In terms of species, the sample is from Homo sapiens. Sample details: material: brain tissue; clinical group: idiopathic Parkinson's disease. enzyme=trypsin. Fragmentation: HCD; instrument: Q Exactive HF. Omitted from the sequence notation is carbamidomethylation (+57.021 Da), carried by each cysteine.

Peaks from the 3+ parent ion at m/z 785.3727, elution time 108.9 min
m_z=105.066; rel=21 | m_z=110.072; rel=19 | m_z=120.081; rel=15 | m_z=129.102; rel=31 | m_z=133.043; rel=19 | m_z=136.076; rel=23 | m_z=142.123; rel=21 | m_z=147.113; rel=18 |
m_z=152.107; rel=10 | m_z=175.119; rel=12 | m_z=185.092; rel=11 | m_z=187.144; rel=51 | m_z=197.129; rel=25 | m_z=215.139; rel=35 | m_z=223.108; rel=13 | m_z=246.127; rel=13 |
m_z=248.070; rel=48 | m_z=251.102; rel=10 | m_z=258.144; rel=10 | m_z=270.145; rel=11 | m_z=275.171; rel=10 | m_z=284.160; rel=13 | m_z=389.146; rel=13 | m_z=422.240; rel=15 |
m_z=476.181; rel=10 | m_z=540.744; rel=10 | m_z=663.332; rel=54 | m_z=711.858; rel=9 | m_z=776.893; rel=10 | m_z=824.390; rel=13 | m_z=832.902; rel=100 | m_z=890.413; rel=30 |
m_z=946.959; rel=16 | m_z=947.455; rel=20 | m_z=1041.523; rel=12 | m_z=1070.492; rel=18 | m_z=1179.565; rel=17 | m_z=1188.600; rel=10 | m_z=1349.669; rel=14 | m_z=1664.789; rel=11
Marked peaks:
- 120.081: immonium F
- 129.102: y1-H2O
- 133.043: immonium C(cam)
- 147.113: y1
- 185.092: internal PS
- 187.144: a2
- 197.129: b2-H2O
- 215.139: b2
- 248.070: internal SC
- 258.144: y2-NH3
- 275.171: y2
- 284.160: b3-H2O
- 422.240: y3
- 476.181: internal SCID
- 824.390: y14-NH3^2
- 832.902: y14^2
- 890.413: y15^2
- 946.959: y16^2
- 947.455: y16^2 M+1
- 1070.492: y18^2
- 1179.565: y9
- 1349.669: y11
- 1664.789: y14
Match: LTSCIDPSMGLNEEQKEFQK (confidence 90%)
Calculated mass: 2353.0930 Da
Cleavages seen: 9 of 19
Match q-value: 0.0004
From protein: Isobutyryl-CoA dehydrogenase, mitochondrial (ACAD8, Q9UKU7)
Position in protein: 31-50
Taxon: Homo sapiens
Order taken from the database: L1-T2, S3-C4, P7-M9, G10-L11, N12-E17